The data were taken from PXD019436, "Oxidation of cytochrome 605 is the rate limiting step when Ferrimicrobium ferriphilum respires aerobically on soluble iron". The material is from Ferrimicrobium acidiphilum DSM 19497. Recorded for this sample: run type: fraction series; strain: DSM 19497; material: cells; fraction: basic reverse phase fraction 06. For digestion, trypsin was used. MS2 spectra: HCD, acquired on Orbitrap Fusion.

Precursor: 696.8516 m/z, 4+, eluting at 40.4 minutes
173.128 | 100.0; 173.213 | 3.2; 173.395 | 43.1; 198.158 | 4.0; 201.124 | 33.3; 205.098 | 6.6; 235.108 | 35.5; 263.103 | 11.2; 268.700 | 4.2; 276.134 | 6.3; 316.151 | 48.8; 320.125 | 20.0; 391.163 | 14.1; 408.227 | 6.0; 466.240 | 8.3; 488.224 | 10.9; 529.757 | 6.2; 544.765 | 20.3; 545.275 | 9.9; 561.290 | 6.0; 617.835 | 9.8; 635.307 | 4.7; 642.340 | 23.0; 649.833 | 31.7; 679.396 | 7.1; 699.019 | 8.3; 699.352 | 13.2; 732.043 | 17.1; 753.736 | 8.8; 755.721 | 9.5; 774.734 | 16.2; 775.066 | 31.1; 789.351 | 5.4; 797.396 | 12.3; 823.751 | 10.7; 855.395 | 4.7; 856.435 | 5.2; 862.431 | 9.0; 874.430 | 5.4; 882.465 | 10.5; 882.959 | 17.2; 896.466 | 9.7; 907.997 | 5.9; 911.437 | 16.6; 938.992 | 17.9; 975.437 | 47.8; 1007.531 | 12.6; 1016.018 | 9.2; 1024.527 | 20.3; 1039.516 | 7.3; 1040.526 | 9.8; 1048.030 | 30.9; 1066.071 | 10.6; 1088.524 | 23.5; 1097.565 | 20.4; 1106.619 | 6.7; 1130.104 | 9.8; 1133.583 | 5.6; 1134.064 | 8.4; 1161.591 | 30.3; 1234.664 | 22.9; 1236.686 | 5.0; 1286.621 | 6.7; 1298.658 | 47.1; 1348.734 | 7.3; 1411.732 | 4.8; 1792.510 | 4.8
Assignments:
y(4)+: 408.227
y(6)+: 642.340
y(9)+: 975.437
y(9)++: 488.224
y(10)+: 1088.524
y(10)++: 544.765
y(12)+: 1298.658
y(12)++: 649.833
y(13)+: 1411.732
y(17)++: 938.992
y(18)++: 1048.030
y(18)+++: 699.019
y(19)++: 1097.565
y(19)+++: 732.043
y(20)+++: 755.721
y(21)++: 1161.591
y(21)+++: 774.734
y(22)+++: 823.751
b(2)+: 201.124
b(3)+: 316.151
y(9)-CH4SO+: 911.437
y(10)-CH4SO+: 1024.527
y(12)-CH4SO+: 1234.664
y(12)-CH4SO++: 617.835
y(18)-NH3++: 1039.516
b(16)-H2O++: 896.466
a(2)+: 173.128
int(FG): 205.098
int(DF-CO): 235.108
int(DF): 263.103
int(FGA): 276.134
int(DFG): 320.125
int(DFGA): 391.163
int(INTH): 466.240
int(VW(+31.99)IN): 545.275
y(18)+++ isotope: 699.352
y(21)+++ isotope: 775.066
Sequence: SLDFGAVW(+31.99)INTHIPIIGEM(+15.99)PHGGFK
How sure: 0.90
Modifications: dioxidation on W8 and oxidation on M19
Formula: C128H190N32O36S
Calculated monoisotopic mass: 2783.3741 Da
Backbone bonds with an ion: 13 of 24
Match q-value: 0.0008
Protein match: Gamma-aminobutyraldehyde dehydrogenase (prr, A0A0D8FY51)
Location: 424-448
Measured neutral mass: 2783.377 Da
Order not fixed by the main ion series: S1-L2, I9-H12, P14-I15, G17-M19, P20-H21, G22-K25